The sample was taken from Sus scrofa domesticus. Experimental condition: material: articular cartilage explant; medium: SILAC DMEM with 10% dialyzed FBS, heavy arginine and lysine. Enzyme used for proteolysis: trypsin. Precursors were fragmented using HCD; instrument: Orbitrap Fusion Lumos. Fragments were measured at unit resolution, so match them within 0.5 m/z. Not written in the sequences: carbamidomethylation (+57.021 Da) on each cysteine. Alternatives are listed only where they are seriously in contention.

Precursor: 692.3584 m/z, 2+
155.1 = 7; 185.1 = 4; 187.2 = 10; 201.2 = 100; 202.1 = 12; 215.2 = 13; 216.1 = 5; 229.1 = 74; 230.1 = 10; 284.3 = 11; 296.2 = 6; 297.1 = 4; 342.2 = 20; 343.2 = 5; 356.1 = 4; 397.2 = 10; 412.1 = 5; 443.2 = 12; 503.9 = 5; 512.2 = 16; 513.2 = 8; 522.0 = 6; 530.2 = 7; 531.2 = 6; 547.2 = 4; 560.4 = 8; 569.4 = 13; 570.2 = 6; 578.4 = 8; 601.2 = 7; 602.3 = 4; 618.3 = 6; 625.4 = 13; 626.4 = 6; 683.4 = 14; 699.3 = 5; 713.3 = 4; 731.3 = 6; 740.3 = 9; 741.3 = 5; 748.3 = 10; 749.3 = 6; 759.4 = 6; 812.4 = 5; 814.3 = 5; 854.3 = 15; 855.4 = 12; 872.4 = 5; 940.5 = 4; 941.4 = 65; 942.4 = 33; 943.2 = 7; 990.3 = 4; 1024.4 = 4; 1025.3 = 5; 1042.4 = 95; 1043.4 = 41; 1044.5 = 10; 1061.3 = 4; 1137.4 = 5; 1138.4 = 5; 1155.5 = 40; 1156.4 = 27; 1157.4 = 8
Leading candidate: DILTSNDIDIEK(+8.01) (prob. 0.99)
PTMs: a heavy SILAC label on K12
Molecular formula: C52[13C]6H98N12[15N]2O24
Monoisotopic mass: 1382.7020 Da
Mass error: +0.2 ppm
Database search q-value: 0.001
Protein match: Apolipoprotein D (APOD, A0A8D1GD54)
Protein positions: 203-214
Taxon: Sus scrofa
Observed mass: 1382.702 Da
Order taken from the database: D1-I2
Annotation:
  155.1 y1
  284.3 y2
  397.2 y3
  625.4 y5
  740.3 y6
  854.3 y7
  941.4 y8
  1042.4 y9
  1155.5 y10
  578.4 y10 2+
  229.1 b2
  342.2 b3
  443.2 b4
  530.2 b5
  759.4 b7
  872.4 b8
  1024.4 y9-H2O
  1025.3 y9-NH3
  1137.4 y10-H2O
  1138.4 y10-NH3
  569.4 y10-H2O 2+
  201.2 a2
  731.3 a7
  512.2 y4 or b5-H2O
  683.4 prec-H2O 2+
  626.4 y5 13C
  942.4 y8 13C
  1043.4 y9 13C
  1156.4 y10 13C